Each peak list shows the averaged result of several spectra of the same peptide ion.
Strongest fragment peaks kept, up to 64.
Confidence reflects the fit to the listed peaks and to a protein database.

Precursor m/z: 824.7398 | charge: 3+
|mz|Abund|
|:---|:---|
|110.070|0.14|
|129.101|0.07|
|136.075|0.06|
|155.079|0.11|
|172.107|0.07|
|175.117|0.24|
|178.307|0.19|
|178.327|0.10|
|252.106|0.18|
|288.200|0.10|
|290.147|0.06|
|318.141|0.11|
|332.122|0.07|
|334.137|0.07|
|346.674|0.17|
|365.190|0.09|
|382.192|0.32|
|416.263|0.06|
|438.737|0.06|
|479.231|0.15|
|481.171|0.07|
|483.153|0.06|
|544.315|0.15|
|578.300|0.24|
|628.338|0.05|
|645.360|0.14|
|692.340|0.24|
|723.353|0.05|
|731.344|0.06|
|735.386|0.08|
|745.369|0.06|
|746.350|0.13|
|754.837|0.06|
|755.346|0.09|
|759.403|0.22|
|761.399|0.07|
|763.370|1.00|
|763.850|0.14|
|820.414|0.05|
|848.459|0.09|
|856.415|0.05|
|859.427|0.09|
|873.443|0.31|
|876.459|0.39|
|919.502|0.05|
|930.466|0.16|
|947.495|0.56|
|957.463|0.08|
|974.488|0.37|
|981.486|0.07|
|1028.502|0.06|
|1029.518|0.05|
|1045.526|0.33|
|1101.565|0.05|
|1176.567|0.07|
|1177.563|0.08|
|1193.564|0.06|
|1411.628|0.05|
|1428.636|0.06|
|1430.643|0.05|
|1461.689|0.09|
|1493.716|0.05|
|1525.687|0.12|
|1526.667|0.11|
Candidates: {"HNINVNAIAPGY(+31.99)MATNNTQQLR": 0.99}
Formula: C103H166N34O35S | Monoisotopic mass: 2471.1976 Da | Backbone bonds with an ion: 19 of 21 | Source protein: 2-dehydro-3-deoxy-D-gluconate 5-dehydrogenase (kduD, P37769) | Protein's organism: Escherichia coli | Residues whose order the peaks leave open: H1-N2
Interpreted peaks: imm(H) at 110.070 | imm(Y) at 136.075 | int PG at 155.079 | y1 at 175.117 | b2 at 252.106 | y2 at 288.200 | b6++ at 346.674 | b3 at 365.190 | b7++ at 382.192 | b8++ at 438.737 | b4 at 479.231 | int PGY(+31.99)M at 481.171 | y4 at 544.315 | b5 at 578.300 | y5-NH3 at 628.338 | y5 at 645.360 | b6 at 692.340 | a7 at 735.386 | b7-H2O at 745.369 | b7-NH3 at 746.350 | y13-NH3++ at 754.837 | y13-NH3++ isotope at 755.346 | y6 at 759.403 | b7 at 763.370 | a8 at 848.459 | y7-NH3 at 856.415 | b8-NH3 at 859.427 | y7 at 873.443 | b8 at 876.459 | a9 at 919.502 | b9-NH3 at 930.466 | b9 at 947.495 | y8-NH3 at 957.463 | y8 at 974.488 | y9-NH3 at 1028.502 | y9-NH3 isotope at 1029.518 | y9 at 1045.526 | b11 at 1101.565 | y10 at 1176.567 | y10 isotope at 1177.563 | y12 at 1428.636 | y13 at 1525.687 | y13 isotope at 1526.667

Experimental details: The biological source of the sample is Escherichia coli. Fragmentation was done with HCD.